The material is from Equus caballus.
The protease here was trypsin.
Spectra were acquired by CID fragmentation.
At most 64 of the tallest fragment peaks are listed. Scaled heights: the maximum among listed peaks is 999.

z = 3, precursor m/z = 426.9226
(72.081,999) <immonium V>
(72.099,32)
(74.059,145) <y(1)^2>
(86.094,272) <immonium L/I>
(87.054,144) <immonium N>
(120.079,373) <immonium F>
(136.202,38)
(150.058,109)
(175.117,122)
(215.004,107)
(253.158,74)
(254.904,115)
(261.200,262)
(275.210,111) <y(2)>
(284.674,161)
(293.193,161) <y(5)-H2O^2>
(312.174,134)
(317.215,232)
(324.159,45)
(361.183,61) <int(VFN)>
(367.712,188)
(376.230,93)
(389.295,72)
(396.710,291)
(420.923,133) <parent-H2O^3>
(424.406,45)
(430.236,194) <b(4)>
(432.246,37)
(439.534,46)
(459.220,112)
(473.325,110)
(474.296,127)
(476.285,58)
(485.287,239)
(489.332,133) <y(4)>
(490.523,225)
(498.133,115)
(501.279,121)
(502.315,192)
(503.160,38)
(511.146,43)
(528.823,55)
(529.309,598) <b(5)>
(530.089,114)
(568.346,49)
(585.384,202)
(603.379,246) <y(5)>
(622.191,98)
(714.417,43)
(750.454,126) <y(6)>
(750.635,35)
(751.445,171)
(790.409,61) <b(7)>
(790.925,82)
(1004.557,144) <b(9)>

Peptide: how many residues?
Number of residues: 11.

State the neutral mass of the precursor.
It is 1277.746 Da, since (m/z − 1.00728) × 3 gives that value.

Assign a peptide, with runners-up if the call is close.
RATTVFNTLKK, fairly high, 95%

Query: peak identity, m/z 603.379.
The ion observed at m/z 603.379 is y(5). It represents the last 5 residues (NTLKK), charge 1+.

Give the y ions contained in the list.
y1, y2, y4, y5 and y6.